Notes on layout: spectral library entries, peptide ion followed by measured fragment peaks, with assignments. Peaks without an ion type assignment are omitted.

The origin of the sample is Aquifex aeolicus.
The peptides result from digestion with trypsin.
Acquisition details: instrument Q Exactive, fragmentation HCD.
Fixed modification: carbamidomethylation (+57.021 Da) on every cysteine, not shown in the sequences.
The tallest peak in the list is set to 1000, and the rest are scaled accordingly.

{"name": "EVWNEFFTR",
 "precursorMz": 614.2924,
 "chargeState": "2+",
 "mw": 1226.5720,
 "peaks": {"159.092": [1000, "W immonium"],"175.119": [267, "y1"],"201.123": [737, "a2"],"211.109": [71, "b2-H2O"],"229.118": [170, "b2"],"244.093": [49, "NE internal"],"259.140": [42, "y2-NH3"],"276.166": [177, "y2"],"301.129": [114, "WN internal"],"397.188": [74, "b3-H2O"],"423.235": [281, "y3"],"430.174": [49, "WNE internal"],"491.727": [138, "y7-NH3++"],"570.303": [447, "y4"],"640.273": [48, "b5-H2O"],"681.335": [64, "y5-H2O"],"699.346": [432, "y5"],"795.370": [62, "y6-H2O"],"796.365": [143, "y6-NH3"],"813.388": [877, "y6"],"982.447": [99, "y7-NH3"],"999.467": [897, "y7"]}}
Confidence: firm